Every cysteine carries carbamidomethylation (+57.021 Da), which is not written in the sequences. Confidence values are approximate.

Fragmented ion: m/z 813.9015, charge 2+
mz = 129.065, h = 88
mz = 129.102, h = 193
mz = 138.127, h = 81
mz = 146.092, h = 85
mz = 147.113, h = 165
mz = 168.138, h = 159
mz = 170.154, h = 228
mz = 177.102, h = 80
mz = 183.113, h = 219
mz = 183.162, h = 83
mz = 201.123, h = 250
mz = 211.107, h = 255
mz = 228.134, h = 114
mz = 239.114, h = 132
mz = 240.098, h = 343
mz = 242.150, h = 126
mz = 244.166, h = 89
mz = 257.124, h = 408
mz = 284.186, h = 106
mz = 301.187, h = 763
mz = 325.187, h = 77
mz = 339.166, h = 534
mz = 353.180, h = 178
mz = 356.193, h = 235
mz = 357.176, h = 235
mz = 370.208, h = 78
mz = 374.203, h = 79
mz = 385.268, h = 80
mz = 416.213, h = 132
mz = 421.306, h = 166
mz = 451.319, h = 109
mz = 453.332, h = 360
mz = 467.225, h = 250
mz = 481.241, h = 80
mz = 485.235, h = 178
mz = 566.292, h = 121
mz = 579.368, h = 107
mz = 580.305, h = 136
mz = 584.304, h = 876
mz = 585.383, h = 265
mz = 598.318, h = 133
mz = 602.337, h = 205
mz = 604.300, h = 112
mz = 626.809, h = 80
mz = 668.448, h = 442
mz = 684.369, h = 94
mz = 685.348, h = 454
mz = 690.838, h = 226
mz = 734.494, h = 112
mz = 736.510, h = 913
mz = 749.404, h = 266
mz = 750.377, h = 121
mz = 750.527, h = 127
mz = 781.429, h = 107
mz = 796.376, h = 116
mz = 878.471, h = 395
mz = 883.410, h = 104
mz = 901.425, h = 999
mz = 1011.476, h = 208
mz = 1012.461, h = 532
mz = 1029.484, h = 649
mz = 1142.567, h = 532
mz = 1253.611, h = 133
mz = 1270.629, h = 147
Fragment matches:
  129.102 y1-18
  147.113 y1
  201.123 a2
  211.107 b2-18
  228.134 int(VQ)
  242.150 int(QL)
  244.166 y2
  257.124 int(QQ)
  301.187 y3
  339.166 b3-18
  356.193 int(VQQ)
  357.176 b3
  370.208 int(QQL)
  416.213 y4
  467.225 b4-18
  485.235 b4
  566.292 y6-18
  580.305 b5-18
  584.304 y6
  598.318 b5
  626.809 y12-18^2
  685.348 y7
  690.838 y13-18^2
  796.376 b7-17
  883.410 y9-18
  901.425 y9
  1011.476 y10-18
  1012.461 y10-17
  1029.484 y10
  1142.567 y11
  1270.629 y12
Assignment: EVQQLQSETPADGPK [0.99]
Error: -0.8 ppm
Protein's organism: Danio rerio
Residues the ladder does not order: E1-Q3, S7-E8, P10-A11

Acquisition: The sample was sourced from Danio rerio. Digestion enzyme: trypsin. Tandem mass spectra were obtained on Q Exactive.